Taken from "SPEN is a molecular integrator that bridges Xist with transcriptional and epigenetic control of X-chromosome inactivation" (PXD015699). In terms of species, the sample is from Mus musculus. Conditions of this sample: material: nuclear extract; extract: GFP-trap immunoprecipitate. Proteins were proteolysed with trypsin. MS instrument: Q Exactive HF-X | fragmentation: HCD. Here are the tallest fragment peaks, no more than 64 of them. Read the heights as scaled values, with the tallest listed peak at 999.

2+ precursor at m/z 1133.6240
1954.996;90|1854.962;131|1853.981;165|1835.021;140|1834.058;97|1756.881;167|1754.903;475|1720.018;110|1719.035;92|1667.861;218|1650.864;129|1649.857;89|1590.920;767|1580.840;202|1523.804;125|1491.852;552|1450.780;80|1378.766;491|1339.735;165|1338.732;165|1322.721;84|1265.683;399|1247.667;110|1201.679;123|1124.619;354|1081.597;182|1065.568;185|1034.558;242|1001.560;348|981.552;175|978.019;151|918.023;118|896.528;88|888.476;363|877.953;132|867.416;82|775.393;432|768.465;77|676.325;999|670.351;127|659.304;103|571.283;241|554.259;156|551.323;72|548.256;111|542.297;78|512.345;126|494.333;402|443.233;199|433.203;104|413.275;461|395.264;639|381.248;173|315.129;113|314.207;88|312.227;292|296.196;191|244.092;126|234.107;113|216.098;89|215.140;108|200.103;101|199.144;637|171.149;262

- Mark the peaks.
  y2 +QS 234.107, y4 +QA 433.203, y6 +KD 676.325, y7 +V 775.393, y8 +L 888.476, y9 +L 1001.560, y11 +TV 1201.679, y12 +H 1338.732, y14 +GQ 1523.804, y15 +G 1580.840, y16 +S 1667.861, y17 +S 1754.903, y17++ 877.953, y18 +V 1853.981, y19 +T 1954.996, y19++ 978.019, y20++ +L 1034.558, b2 +VV 199.144, b3 +L 312.227, b4 +T 413.275, b5 +V 512.345, b11 1065.568, b13 +TV 1265.683, b14 +L 1378.766, b15 +L 1491.852, b16 +V 1590.920, b18 +KD 1834.058, b19++ +Q 981.552, y2-H2O 216.098, y6-NH3 659.304, y16-H2O 1649.857, b4-H2O 395.264, b5-H2O 494.333, b13-H2O 1247.667, a2 171.149, parent-H2O++ 1124.619, int QA 200.103, int LT 215.140, int DQ 244.092, int VLT-H2O 296.196, int VLT 314.207, int DQA 315.129, y12 isotope 1339.735, y16-H2O isotope 1650.864

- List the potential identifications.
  {"VVLTVSSGGQHTVLLVKDQAQS": "99%"}